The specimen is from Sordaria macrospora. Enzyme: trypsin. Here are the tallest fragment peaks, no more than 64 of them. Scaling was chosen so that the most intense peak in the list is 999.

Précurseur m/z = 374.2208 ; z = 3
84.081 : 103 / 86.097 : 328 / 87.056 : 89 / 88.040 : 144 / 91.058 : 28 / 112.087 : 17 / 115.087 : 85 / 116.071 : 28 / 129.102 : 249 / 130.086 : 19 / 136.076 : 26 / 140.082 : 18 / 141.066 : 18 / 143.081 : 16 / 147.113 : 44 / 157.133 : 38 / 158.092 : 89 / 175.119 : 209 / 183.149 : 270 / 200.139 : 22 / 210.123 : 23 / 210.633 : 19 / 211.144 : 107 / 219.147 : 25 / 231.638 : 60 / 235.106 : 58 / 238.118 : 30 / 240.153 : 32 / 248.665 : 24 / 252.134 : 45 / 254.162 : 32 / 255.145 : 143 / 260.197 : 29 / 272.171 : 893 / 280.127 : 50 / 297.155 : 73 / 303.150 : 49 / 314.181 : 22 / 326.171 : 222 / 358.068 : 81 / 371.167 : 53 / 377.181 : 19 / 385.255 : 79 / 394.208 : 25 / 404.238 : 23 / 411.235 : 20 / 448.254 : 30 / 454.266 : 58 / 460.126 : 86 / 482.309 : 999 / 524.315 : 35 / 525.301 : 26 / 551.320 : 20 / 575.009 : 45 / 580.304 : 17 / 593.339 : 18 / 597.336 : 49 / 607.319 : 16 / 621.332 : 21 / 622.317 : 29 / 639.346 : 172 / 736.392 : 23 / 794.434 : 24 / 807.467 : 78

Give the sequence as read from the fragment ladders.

Precursor neutral mass is 1119.641 Da (m/z 374.2208, charge state 3+).

y series, C-terminal residue first, counted from water plus a proton (19.018):
y1 175.119: +156.101 = R
y2 272.171: +97.052 = P
y3 385.255: +113.084 = L/I
y4 482.309: +97.054 = P
y5 597.336: +115.027 = D
y7 807.467: +210.131 = a gap consistent with L/I + P
Beyond the last y ion, up to the whole peptide (MH+): 313.18 = a gap that this step does not resolve

The b ladder begins at 1.007 (a proton) and is read from the N-terminus:
b(n) 314.181: +313.174 = a gap that this step does not resolve
b(n) 411.235: +97.054 = P
b(n) 524.315: +113.080 = L/I
b(n) 639.346: +115.031 = D
b(n) 736.392: +97.046 = P
End of the b ladder to MH+ - H2O: 366.25 = a gap that this step does not resolve

These steps get as far as [313.174 Da]PLDPLPR, leaving the gaps open. Each L may be isoleucine.

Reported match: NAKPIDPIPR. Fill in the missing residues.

313.174: NAK, 313.175 by calculation
Calculated mass 1119.640 Da; observed 1119.641 Da.

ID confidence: 99%
Peaks accounted for: {"y1": 175.119, "y2": 272.171, "y3": 385.255, "y4": 482.309, "y5": 597.336, "y7": 807.467, "y7(2+)": 404.238, "b3": 314.181, "b4": 411.235, "b5": 524.315, "b6": 639.346, "b7": 736.392, "y2-H2O": 254.162, "y2-NH3": 255.145, "y5-NH3": 580.304, "b3-NH3": 297.155, "b4-NH3": 394.208, "b6-H2O": 621.332, "b6-NH3": 622.317, "a1": 87.056, "a2": 158.092, "internal PI-CO": 183.149, "internal AK": 200.139, "internal PI": 211.144, "internal PID": 326.171, "internal KPID": 454.266, "imm(K-NH3)": 84.081, "imm(L/I)": 86.097, "imm(D)": 88.040, "imm(R-NH3)": 112.087}